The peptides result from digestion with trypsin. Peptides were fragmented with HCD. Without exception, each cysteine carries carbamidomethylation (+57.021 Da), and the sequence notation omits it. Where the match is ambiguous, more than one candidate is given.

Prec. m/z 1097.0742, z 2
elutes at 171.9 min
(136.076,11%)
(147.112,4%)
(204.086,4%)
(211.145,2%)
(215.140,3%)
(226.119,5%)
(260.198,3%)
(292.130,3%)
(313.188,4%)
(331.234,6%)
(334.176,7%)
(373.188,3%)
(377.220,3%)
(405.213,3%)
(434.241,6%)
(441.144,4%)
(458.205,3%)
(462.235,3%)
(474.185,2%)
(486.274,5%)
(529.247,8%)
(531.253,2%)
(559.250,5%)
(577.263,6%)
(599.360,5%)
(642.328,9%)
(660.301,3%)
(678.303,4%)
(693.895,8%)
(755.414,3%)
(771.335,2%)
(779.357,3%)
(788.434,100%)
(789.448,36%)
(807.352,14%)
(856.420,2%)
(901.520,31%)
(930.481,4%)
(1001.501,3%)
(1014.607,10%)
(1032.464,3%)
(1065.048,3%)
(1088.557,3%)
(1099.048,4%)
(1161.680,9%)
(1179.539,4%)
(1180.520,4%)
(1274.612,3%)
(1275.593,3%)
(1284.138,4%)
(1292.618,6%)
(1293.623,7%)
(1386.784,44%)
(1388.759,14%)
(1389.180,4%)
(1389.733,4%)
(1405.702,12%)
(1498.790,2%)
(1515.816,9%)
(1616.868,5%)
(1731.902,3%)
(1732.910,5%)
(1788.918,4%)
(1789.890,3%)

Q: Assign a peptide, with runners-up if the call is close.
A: LGYAGN[Deamidated]TEPQFIIPSCIAIK, confident

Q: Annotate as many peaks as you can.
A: Y immonium 136.08 | y1+ 147.11 | internal IP 211.15 | internal PQ 226.12 | y2+ 260.20 | internal GYA 292.13 | y3+ 331.23 | b3+ 334.18 | internal PQF 373.19 | a4+ 377.22 | b4+ 405.21 | a5+ 434.24 | internal IPSC 458.21 | b5+ 462.24 | internal PQFI 486.27 | internal PSCIA 529.25 | b6-H2O+ 559.25 | b6+ 577.26 | internal PQFII 599.36 | internal PSCIAI 642.33 | b7-H2O+ 660.30 | y12++ 693.90 | a8+ 779.36 | y7+ 788.43 | b8+ 807.35 | y8+ 901.52 | y17++ 930.48 | y9+ 1014.61 | b10+ 1032.46 | parent-NH3++ 1088.56 | y10+ 1161.68 | b11+ 1179.54 | b12-H2O+ 1274.61 | b12-NH3+ 1275.59 | b12+ 1292.62 | b12+ M+1 1293.62 | y12+ 1386.78 | b13+ 1405.70 | y13-NH3+ 1498.79 | y13+ 1515.82 | y14+ 1616.87 | y15+ 1731.90 | y15+ M+1 1732.91 | y16+ 1788.92

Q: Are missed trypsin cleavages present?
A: Zero missed sites.

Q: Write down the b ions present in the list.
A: b3, b4, b5, b6, b8, b10, b11, b12 and b13.

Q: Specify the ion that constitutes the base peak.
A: m/z 788.434, ion y7+, the last 7 residues (PSCIAIK), charge 1+.

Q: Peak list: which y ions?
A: y1, y2, y3, y7, y8, y9, y10, y12, y13, y14, y15, y16 and y17.